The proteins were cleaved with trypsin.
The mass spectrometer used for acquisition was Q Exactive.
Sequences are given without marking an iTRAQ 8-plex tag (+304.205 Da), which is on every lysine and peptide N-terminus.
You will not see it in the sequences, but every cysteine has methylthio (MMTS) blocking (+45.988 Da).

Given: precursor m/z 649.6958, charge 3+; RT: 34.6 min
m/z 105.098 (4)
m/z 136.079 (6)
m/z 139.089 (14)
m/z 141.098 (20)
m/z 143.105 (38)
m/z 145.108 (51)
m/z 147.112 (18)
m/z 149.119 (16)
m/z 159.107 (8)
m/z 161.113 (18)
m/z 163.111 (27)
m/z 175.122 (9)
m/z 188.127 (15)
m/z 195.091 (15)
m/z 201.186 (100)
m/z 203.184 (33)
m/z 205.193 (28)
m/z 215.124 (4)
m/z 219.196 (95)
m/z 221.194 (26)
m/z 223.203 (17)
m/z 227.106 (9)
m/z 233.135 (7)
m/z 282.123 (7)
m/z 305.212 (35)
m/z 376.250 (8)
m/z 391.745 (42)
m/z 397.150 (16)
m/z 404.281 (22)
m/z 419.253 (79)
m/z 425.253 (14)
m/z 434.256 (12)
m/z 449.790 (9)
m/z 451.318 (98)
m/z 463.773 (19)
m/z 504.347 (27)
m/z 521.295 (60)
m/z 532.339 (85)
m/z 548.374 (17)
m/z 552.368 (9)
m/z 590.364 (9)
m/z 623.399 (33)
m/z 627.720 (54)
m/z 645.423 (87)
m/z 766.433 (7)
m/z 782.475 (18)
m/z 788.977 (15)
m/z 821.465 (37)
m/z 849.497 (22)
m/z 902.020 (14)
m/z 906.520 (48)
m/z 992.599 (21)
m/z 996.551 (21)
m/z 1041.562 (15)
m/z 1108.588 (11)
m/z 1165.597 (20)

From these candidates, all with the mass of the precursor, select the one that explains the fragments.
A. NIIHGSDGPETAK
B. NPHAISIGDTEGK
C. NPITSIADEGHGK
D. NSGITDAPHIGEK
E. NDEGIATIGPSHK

Best fit: A
How many b and y ions does each candidate match? 14 for A, 2 for B, 2 for C, 2 for D and 2 for E.

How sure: 99%
Labelled peaks:
305.21 → tag ion
391.75 → b4++
397.15 → HGSD internal
419.25 → b1+
425.25 → y5++
451.32 → y1+
463.77 → b6++
504.35 → a2+
532.34 → b2+
623.40 → y3+
645.42 → b3+
782.48 → b4+
849.50 → y5+
906.52 → y6+
1041.56 → b7+
1108.59 → y8+
1165.60 → y9+